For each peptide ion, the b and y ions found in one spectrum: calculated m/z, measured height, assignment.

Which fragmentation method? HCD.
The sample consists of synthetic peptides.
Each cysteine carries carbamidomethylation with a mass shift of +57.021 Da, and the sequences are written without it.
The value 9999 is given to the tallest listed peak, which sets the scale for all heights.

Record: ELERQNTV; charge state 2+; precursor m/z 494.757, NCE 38
• 118.086: 5000 y1
• 219.134: 5454 y2
• 243.134: 1817 b2
• 528.278: 4545 b4
• 617.337: 3635 y5
• 656.336: 2614 b5
• 746.379: 9999 y6
• 770.379: 6020 b6
• 859.463: 1250 y7
• 871.427: 795 b7

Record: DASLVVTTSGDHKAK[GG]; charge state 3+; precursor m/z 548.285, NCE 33
• 187.071: 5600 b2
• 261.156: 1800 y1
• 274.103: 4499 b3
• 332.193: 1200 y2
• 385.201: 400 y6++
• 387.187: 1200 b4
• 428.717: 1800 y7++
• 460.288: 1800 y3
• 479.241: 3000 y8++
• 486.256: 500 b5
• 529.765: 7402 y9++
• 579.299: 9999 y10++
• 597.347: 2400 y4
• 628.833: 7402 y11++
• 685.375: 2199 y12++
• 728.891: 2600 y13++
• 769.395: 2700 y6
• 856.427: 3701 y7
• 957.475: 4399 y8
• 1058.522: 5698 y9
• 1157.591: 1899 y10

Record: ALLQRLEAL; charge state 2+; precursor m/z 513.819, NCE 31
• 132.102: 3401 y1
• 185.128: 3701 b2
• 203.139: 1999 y2
• 298.213: 200 b3
• 412.753: 200 b7++
• 421.758: 300 y7++
• 582.372: 800 b5
• 601.367: 1600 y5
• 695.456: 700 b6
• 729.425: 5800 y6
• 824.499: 4199 b7
• 842.509: 9999 y7
• 895.536: 1700 b8
• 955.594: 500 y8

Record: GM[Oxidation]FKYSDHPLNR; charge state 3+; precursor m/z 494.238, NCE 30
• 175.119: 700 y1
• 205.064: 1400 b2
• 250.153: 4599 y4++
• 289.162: 600 y2
• 318.682: 900 y5++
• 352.133: 200 b3
• 376.196: 200 y6++
• 402.246: 1400 y3
• 419.712: 500 y7++
• 480.228: 100 b4
• 491.708: 800 b8++
• 499.299: 9999 y4
• 501.244: 2500 y8++
• 565.291: 1800 y9++
• 636.358: 900 y5
• 638.825: 2300 y10++
• 643.291: 200 b5
• 751.385: 300 y6
• 838.417: 500 y7
• 845.350: 1100 b7
• 982.409: 300 b8
• 1001.480: 600 y8

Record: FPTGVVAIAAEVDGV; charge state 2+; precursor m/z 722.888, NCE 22
• 118.086: 1200 y1
• 175.108: 3701 y2
• 290.135: 4199 y3
• 389.203: 2500 y4
• 660.320: 2400 y7
• 785.456: 5200 b8
• 856.493: 2900 b9
• 927.530: 5497 b10
• 1056.572: 9999 b11
• 1155.641: 3501 b12

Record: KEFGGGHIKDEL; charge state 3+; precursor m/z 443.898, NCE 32
• 132.102: 9999 y1
• 258.145: 1224 b2
• 261.145: 408 y2
• 357.172: 2857 b7++
• 376.171: 408 y3
• 377.708: 3061 y6++
• 405.213: 1633 b3
• 406.219: 2040 y7++
• 413.714: 1224 b8++
• 434.730: 1633 y8++
• 463.241: 6123 y9++
• 477.761: 1224 b9++
• 504.266: 7144 y4
• 519.256: 816 b5
• 535.275: 2857 b10++
• 536.775: 8773 y10++
• 576.278: 3266 b6
• 599.796: 3470 b11++
• 601.296: 3266 y11++
• 617.350: 5919 y5
• 713.337: 3266 b7
• 754.409: 1429 y6
• 811.431: 816 y7
• 826.421: 2653 b8
• 868.452: 1224 y8
• 925.474: 5510 y9
• 1072.542: 612 y10

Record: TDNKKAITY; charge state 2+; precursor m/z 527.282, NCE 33
• 182.081: 9999 y1
• 217.082: 3798 b2
• 283.129: 9799 y2
• 419.245: 3701 y7++
• 436.745: 1800 b8++
• 476.759: 1500 y8++
• 587.315: 1300 b5
• 595.345: 1300 y5
• 658.352: 3899 b6
• 723.440: 1200 y6
• 771.436: 4599 b7
• 837.483: 2099 y7
• 872.484: 1000 b8

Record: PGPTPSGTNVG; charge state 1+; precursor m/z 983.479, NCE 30
• 155.081: 500 b2
• 353.182: 1800 b4
• 537.267: 800 b6
• 631.305: 9999 y7
• 695.336: 1700 b8
• 809.379: 1800 b9
• 829.405: 2700 y9
• 886.427: 1400 y10
• 908.447: 2300 b10

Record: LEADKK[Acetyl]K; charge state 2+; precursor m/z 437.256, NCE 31
• 147.113: 1700 y1
• 243.134: 4099 b2
• 316.192: 1500 y5++
• 317.218: 3798 y2
• 380.714: 1700 y6++
• 445.313: 2400 y3
• 560.340: 1800 y4
• 631.377: 9999 y5
• 760.420: 4299 y6

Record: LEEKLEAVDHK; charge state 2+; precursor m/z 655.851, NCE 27
• 147.113: 1500 y1
• 243.134: 4799 b2
• 284.172: 9999 y2
• 372.177: 2199 b3
• 399.199: 2199 y3
• 470.267: 1100 y8++
• 498.267: 700 y4
• 500.271: 1700 b4
• 534.788: 7099 y9++
• 569.304: 2900 y5
• 582.798: 2600 b10++
• 599.309: 3100 y10++
• 613.356: 2700 b5
• 698.347: 4299 y6
• 742.398: 1800 b6
• 811.431: 7299 y7
• 813.435: 1100 b7
• 912.504: 1899 b8
• 939.526: 2500 y8
• 1027.531: 8197 b9
• 1068.568: 3999 y9
• 1164.589: 1300 b10

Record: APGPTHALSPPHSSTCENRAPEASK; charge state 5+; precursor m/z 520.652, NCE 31
• 147.113: 2400 y1
• 169.097: 1999 b2
• 226.119: 400 b3
• 234.145: 1600 y2
• 281.143: 2600 b6++
• 305.182: 1800 y3
• 373.203: 300 b8++
• 388.537: 400 b12+++
• 416.719: 300 b9++
• 436.733: 2800 y8++
• 465.246: 300 b10++
• 525.239: 800 y14+++
• 531.277: 1400 y5
• 557.590: 1500 y15+++
• 561.278: 1200 b6
• 581.269: 800 y10++
• 589.941: 8598 y16+++
• 602.314: 700 y6
• 618.951: 3899 y17+++
• 631.793: 1100 y11++
• 632.315: 800 b7
• 656.646: 1200 y18+++
• 666.646: 400 b19+++
• 675.309: 3100 y12++
• 680.325: 2300 y19+++
• 718.825: 9999 y13++
• 726.012: 1700 y20+++
• 759.694: 700 y21+++
• 765.691: 1800 b22+++
• 787.355: 2800 y14++
• 789.370: 700 b23+++
• 835.881: 3100 y15++
• 884.408: 2500 y16++
• 927.924: 1100 y17++

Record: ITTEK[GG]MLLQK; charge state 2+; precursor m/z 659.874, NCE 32
• 147.113: 9999 y1
• 215.139: 7900 b2
• 275.171: 3798 y2
• 388.255: 5297 y3
• 501.340: 3501 y4
• 552.808: 2099 y8++
• 603.332: 3100 y9++
• 632.380: 5600 y5
• 818.408: 2900 b6
• 874.518: 7597 y6
• 931.492: 4399 b7
• 1003.560: 5400 y7
• 1104.608: 8500 y8
• 1205.656: 4399 y9

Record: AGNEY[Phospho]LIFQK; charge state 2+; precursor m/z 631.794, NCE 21
• 129.066: 500 b2
• 147.113: 2900 y1
• 243.109: 2099 b3
• 275.171: 2900 y2
• 372.151: 2500 b4
• 422.240: 9799 y3
• 510.744: 600 y7++
• 535.324: 3601 y4
• 567.765: 9999 y8++
• 596.276: 3300 y9++
• 615.181: 1800 b5
• 648.408: 3300 y5
• 728.265: 2600 b6
• 841.349: 4899 b7
• 891.438: 5800 y6
• 988.418: 2199 b8
• 1020.480: 3000 y7
• 1116.476: 2300 b9
• 1134.523: 400 y8

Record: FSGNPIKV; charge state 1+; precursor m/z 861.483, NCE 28
• 235.108: 700 b2
• 246.181: 3701 y2
• 292.129: 100 b3
• 359.265: 200 y3
• 406.172: 4299 b4
• 456.318: 9999 y4
• 503.225: 3200 b5
• 570.361: 600 y5
• 616.309: 5497 b6
• 627.382: 1700 y6
• 714.414: 800 y7
• 744.404: 2700 b7